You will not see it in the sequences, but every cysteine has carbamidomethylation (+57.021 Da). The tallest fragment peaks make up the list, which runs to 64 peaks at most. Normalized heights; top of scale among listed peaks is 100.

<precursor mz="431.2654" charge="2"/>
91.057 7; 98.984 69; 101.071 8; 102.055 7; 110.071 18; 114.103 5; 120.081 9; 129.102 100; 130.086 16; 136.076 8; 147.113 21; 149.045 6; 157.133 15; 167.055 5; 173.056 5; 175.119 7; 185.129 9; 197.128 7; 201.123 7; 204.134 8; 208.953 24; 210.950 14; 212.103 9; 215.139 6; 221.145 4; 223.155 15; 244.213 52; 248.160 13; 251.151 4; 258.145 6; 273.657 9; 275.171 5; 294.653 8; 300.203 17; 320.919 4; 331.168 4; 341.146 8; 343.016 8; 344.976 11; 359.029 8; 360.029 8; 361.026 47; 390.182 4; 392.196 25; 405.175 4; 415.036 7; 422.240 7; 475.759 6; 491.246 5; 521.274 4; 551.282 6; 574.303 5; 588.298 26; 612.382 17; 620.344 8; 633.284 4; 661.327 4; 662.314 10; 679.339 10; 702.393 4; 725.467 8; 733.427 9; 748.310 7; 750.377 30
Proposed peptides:
1. KLVCITK [probable, 90%]
Mods: only the fixed ones | Elemental formula: C38H72N10O10S | Precursor error: +1.0 ppm | Cleavages seen: 5 of 6 | Residues the ladder does not order: C4-I5
Peak labels:
91.057 7 "none"; 98.984 69 "none"; 101.071 8 "none"; 102.055 7 "none"; 110.071 18 "none"; 114.103 5 "none"; 120.081 9 "none"; 129.102 100 "y1-H2O+"; 130.086 16 "y1-NH3+"; 136.076 8 "none"; 147.113 21 "y1+"; 149.045 6 "none"; 157.133 15 "none"; 167.055 5 "none"; 173.056 5 "none"; 175.119 7 "none"; 185.129 9 "none"; 197.128 7 "none"; 201.123 7 "none"; 204.134 8 "none"; 208.953 24 "none"; 210.950 14 "none"; 212.103 9 "none"; 215.139 6 "none"; 221.145 4 "none"; 223.155 15 "none"; 244.213 52 "none"; 248.160 13 "y2+"; 251.151 4 "none"; 258.145 6 "none"; 273.657 9 "none"; 275.171 5 "none"; 294.653 8 "none"; 300.203 17 "none"; 320.919 4 "none"; 331.168 4 "none"; 341.146 8 "none"; 343.016 8 "none"; 344.976 11 "none"; 359.029 8 "none"; 360.029 8 "none"; 361.026 47 "none"; 390.182 4 "none"; 392.196 25 "none"; 405.175 4 "none"; 415.036 7 "none"; 422.240 7 "none"; 475.759 6 "none"; 491.246 5 "none"; 521.274 4 "y4+"; 551.282 6 "none"; 574.303 5 "none"; 588.298 26 "none"; 612.382 17 "none"; 620.344 8 "y5+"; 633.284 4 "none"; 661.327 4 "none"; 662.314 10 "none"; 679.339 10 "none"; 702.393 4 "none"; 725.467 8 "none"; 733.427 9 "y6+"; 748.310 7 "none"; 750.377 30 "none"
Looks chimeric with: IAQEFQK, 2+, precursor 432.24. Ions: 185.129 = b2+, 275.171 = y2+, 422.240 = y3+, 551.282 = y4+, 679.339 = y5+, 750.377 = y6+

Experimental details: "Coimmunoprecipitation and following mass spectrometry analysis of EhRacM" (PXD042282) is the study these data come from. Sample: Entamoeba histolytica HM-1:IMSS. Experimental condition: strain: HM-1:IMSS; material: trophozoites; genotype: empty vector (pEhEx-HA mock); treatment: DSP crosslinking; medium: BIS medium; extract: anti-HA co-immunoprecipitation eluate. Protease used: trypsin. Note that the instrument was Orbitrap Fusion Lumos.